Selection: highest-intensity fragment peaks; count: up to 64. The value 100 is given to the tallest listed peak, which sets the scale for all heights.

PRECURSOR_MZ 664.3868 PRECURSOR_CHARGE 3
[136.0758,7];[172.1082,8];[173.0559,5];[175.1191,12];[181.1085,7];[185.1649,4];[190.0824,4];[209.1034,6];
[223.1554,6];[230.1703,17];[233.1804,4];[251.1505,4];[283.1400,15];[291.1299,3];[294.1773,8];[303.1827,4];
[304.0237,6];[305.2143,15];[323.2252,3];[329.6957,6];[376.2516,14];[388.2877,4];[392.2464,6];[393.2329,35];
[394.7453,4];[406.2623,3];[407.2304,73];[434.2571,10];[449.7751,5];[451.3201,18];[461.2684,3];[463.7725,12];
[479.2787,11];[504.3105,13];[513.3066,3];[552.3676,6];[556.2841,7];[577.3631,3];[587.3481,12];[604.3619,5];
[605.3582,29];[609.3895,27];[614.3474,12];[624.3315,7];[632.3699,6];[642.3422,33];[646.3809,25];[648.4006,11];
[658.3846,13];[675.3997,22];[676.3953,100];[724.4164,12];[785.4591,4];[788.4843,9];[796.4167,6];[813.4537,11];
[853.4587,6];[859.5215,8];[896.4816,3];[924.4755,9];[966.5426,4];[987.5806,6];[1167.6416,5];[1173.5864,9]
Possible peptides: {"(tmtpro)-AQTAHIVLEDGTK(tmtpro)": "99%"}
Molecular formula: C75[13C]14H149N19[15N]4O27; Mass error: +2.1 ppm; Matched intensity: 54%; Backbone bonds with an ion: 12 of 12; From protein: Carbamoyl-phosphate synthase [ammonia], mitochondrial (Cps1, P07756); Protein positions: 43-55; Protein's organism: Rattus norvegicus
Identified fragments: 173.0559 = DG internal, 181.1085 = AH-CO internal, 209.1034 = AH internal, 223.1554 = HI-CO internal, 251.1505 = HI internal, 305.2143 = tag ion, 376.2516 = b1, 407.2304 = b5^2, 451.3201 = y1, 463.7725 = b6^2, 504.3105 = b2, 513.3066 = b7^2, 552.3676 = y2, 577.3631 = a3, 587.3481 = b3-H2O, 605.3582 = b3, 609.3895 = y3, 648.4006 = a4, 658.3846 = y9^2, 676.3953 = b4, 724.4164 = y4, 785.4591 = a5, 813.4537 = b5, 853.4587 = y5, 966.5426 = y6

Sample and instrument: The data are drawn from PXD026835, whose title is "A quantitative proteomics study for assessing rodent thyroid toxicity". Taxonomy: Rattus norvegicus. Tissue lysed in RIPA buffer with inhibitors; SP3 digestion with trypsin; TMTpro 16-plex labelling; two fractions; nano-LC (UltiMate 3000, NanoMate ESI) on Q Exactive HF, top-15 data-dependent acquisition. Experimental condition: strain: Wistar (RjHan:WI), male; material: liver; fraction: 1. The protein sample was treated with trypsin for digestion. The mass spectrometer used was Q Exactive HF, with HCD as the fragmentation method.